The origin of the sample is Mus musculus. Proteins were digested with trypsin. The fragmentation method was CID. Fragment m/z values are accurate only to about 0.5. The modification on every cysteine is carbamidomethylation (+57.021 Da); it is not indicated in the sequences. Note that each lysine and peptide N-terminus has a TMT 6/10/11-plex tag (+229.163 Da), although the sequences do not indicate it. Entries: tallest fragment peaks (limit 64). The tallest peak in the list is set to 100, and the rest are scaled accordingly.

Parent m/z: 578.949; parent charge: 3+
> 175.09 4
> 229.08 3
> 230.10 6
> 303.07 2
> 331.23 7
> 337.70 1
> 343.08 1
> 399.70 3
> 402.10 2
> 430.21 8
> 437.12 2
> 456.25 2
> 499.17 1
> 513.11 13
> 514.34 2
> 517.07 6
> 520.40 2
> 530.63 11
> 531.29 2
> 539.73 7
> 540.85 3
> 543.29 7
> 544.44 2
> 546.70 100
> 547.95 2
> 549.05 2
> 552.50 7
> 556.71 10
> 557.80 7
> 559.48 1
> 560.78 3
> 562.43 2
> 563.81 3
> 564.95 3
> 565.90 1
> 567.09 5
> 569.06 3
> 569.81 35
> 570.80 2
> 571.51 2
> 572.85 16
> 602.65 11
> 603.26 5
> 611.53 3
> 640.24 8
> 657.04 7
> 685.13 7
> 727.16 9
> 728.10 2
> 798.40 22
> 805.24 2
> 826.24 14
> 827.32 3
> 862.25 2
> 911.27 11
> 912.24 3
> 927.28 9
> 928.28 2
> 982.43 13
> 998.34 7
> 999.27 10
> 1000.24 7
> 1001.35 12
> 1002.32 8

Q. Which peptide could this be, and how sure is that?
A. EAFPMGSESGPPSGR (very high)

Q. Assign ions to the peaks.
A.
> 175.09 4 y1
> 229.08 3 unknown
> 230.10 6 unknown
> 303.07 2 unknown
> 331.23 7 unknown
> 337.70 1 unknown
> 343.08 1 unknown
> 399.70 3 unknown
> 402.10 2 unknown
> 430.21 8 b2
> 437.12 2 unknown
> 456.25 2 unknown
> 499.17 1 unknown
> 513.11 13 y5
> 514.34 2 unknown
> 517.07 6 unknown
> 520.40 2 unknown
> 530.63 11 b8-H2O^2
> 531.29 2 unknown
> 539.73 7 b8^2
> 540.85 3 unknown
> 543.29 7 unknown
> 544.44 2 unknown
> 546.70 100 unknown
> 547.95 2 unknown
> 549.05 2 unknown
> 552.50 7 unknown
> 556.71 10 unknown
> 557.80 7 unknown
> 559.48 1 unknown
> 560.78 3 unknown
> 562.43 2 unknown
> 563.81 3 unknown
> 564.95 3 unknown
> 565.90 1 unknown
> 567.09 5 unknown
> 569.06 3 unknown
> 569.81 35 y6
> 570.80 2 y6 13C
> 571.51 2 unknown
> 572.85 16 precursor-H2O^3
> 602.65 11 b10-H2O^2
> 603.26 5 unknown
> 611.53 3 unknown
> 640.24 8 unknown
> 657.04 7 y7
> 685.13 7 unknown
> 727.16 9 unknown
> 728.10 2 unknown
> 798.40 22 unknown
> 805.24 2 b5
> 826.24 14 unknown
> 827.32 3 unknown
> 862.25 2 unknown
> 911.27 11 unknown
> 912.24 3 unknown
> 927.28 9 unknown
> 928.28 2 unknown
> 982.43 13 unknown
> 998.34 7 unknown
> 999.27 10 unknown
> 1000.24 7 unknown
> 1001.35 12 unknown
> 1002.32 8 unknown

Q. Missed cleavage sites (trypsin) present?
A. No site was missed.

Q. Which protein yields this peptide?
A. Splicing regulator ARVCF (Arvcf, P98203), residues 236 to 250.

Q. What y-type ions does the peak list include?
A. y1, y5, y6 and y7.